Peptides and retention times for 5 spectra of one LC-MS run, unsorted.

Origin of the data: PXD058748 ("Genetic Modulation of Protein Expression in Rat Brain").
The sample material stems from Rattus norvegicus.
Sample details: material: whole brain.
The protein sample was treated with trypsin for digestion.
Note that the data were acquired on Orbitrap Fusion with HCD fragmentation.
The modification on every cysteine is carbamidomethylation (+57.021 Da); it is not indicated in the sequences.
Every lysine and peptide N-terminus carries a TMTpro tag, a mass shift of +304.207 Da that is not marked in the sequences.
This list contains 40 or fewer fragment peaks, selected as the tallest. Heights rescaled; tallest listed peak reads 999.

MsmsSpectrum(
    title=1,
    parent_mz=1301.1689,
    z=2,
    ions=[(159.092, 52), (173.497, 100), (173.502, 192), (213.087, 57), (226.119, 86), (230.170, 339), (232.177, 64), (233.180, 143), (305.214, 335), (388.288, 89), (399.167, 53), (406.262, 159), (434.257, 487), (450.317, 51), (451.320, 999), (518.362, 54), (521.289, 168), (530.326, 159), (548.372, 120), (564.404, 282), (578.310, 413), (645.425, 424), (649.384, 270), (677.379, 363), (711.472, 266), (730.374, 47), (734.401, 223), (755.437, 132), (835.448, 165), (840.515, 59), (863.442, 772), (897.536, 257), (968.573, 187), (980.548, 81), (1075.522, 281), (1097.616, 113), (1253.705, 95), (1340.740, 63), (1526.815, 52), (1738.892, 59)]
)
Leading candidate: ESGVGEPDWSGVEAGEFLK
Estimated confidence: firm
Fragment ions: imm. W at 159.092 | internal-PD at 213.087 | cleaved tag at 305.214 | internal-PDW at 399.167 | a(1) at 406.262 | b(1) at 434.257 | y(1) at 451.320 | b(2) at 521.289 | y(2) at 564.404 | b(3) at 578.310 | a(4) at 649.384 | b(4) at 677.379 | y(3) at 711.472 | b(5) at 734.401 | a(6) at 835.448 | y(4) at 840.515 | b(6) at 863.442 | y(5) at 897.536 | y(6) at 968.573 | b(8) at 1075.522 | y(7) at 1097.616 | y(9) at 1253.705 | y(10) at 1340.740 | y(11) at 1526.815 | y(13) at 1738.892
tR = 90.0 min

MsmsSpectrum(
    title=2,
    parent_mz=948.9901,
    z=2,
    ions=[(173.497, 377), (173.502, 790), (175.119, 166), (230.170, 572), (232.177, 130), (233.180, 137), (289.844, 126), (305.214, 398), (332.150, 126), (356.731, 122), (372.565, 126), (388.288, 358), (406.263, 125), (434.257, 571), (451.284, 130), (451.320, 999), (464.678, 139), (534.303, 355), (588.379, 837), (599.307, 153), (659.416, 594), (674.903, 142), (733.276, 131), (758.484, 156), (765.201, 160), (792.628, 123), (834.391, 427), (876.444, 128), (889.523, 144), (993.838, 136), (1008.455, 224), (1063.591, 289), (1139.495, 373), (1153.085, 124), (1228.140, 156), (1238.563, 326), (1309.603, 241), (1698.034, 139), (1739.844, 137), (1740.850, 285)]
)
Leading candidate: ENNGDSSMVAHK
Estimated confidence: firm
Fragment ions: cleaved tag at 305.214 | a(1) at 406.263 | b(1) at 434.257 | y(1) at 451.320 | y(2) at 588.379 | y(3) at 659.416 | y(4) at 758.484 | b(5) at 834.391 | y(5) at 889.523 | b(7) at 1008.455 | y(7) at 1063.591 | b(8) at 1139.495 | b(9) at 1238.563 | b(10) at 1309.603
tR = 21.2 min

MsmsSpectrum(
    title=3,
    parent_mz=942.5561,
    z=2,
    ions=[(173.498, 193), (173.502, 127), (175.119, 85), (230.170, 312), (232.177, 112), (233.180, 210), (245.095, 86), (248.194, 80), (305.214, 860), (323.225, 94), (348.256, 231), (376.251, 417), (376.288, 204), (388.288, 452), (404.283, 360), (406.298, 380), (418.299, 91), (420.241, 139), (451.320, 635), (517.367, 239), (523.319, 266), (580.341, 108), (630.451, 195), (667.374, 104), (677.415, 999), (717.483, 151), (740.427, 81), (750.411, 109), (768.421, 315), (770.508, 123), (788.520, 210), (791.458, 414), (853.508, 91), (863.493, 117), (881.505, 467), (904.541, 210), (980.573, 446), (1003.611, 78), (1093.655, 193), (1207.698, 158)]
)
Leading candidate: AFGSTIVINPEK
Estimated confidence: firm
Fragment ions: cleaved tag at 305.214 | a(1) at 348.256 | b(1) at 376.251 | y(1) at 451.320 | b(2) at 523.319 | b(3) at 580.341 | b(4) at 667.374 | y(3) at 677.415 | a(5) at 740.427 | b(5)-H2O at 750.411 | b(5) at 768.421 | y(4) at 791.458 | a(6) at 853.508 | b(6)-H2O at 863.493 | b(6) at 881.505 | y(5) at 904.541 | b(7) at 980.573 | y(6) at 1003.611 | b(8) at 1093.655 | b(9) at 1207.698
tR = 75.2 min

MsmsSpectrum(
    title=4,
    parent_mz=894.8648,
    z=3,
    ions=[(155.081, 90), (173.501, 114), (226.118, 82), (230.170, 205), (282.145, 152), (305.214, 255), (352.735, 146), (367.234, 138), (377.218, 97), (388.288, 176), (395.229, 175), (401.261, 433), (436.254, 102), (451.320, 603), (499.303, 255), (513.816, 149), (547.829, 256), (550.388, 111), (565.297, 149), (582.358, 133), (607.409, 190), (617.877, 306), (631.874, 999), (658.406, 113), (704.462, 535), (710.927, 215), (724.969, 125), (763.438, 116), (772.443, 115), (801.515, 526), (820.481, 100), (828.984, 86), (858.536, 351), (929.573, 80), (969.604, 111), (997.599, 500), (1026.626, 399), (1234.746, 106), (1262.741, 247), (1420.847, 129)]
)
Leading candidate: MEKPPAPPSLPAGPPGVK
Estimated confidence: firm
Fragment ions: internal-GP at 155.081 | internal-PAG at 226.118 | internal-PPS at 282.145 | cleaved tag at 305.214 | y(4)++ at 352.735 | internal-PPSL at 395.229 | y(5)++ at 401.261 | b(1) at 436.254 | y(1) at 451.320 | b(3)++ at 499.303 | y(8)++ at 513.816 | b(4)++ at 547.829 | y(2) at 550.388 | b(2) at 565.297 | y(3) at 607.409 | b(6)++ at 631.874 | y(4) at 704.462 | y(12)++ at 710.927 | b(9)-H2O++ at 763.438 | b(9)++ at 772.443 | y(5) at 801.515 | b(10)++ at 828.984 | y(6) at 858.536 | y(7) at 929.573 | a(3) at 969.604 | b(3) at 997.599 | y(8) at 1026.626 | a(6) at 1234.746 | b(6) at 1262.741 | y(12) at 1420.847
tR = 71.4 min

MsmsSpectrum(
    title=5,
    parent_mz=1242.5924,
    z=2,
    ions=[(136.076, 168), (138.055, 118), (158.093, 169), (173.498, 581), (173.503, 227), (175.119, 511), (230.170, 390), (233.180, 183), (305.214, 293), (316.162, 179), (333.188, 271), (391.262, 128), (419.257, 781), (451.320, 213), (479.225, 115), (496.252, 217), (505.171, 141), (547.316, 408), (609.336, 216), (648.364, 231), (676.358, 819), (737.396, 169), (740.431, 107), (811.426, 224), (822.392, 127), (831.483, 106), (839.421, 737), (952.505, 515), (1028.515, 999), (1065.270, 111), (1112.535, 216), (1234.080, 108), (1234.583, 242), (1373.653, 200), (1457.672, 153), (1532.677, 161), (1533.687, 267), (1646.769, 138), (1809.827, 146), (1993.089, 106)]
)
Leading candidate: NQEYICTQDYQQLYGTR
Estimated confidence: firm
Fragment ions: imm. Y at 136.076 | y(1)-NH3 at 158.093 | y(1) at 175.119 | cleaved tag at 305.214 | y(3)-NH3 at 316.162 | y(3) at 333.188 | a(1) at 391.262 | b(1) at 419.257 | y(4)-NH3 at 479.225 | y(4) at 496.252 | internal-CTQD at 505.171 | b(2) at 547.316 | y(5) at 609.336 | a(3) at 648.364 | b(3) at 676.358 | y(6) at 737.396 | a(4) at 811.426 | b(4)-NH3 at 822.392 | b(4) at 839.421 | b(5) at 952.505 | y(8) at 1028.515 | b(6) at 1112.535 | precursor-NH3++ at 1234.080 | precursor-NH3++ isotope at 1234.583 | y(12) at 1532.677 | y(12) isotope at 1533.687
tR = 57.9 min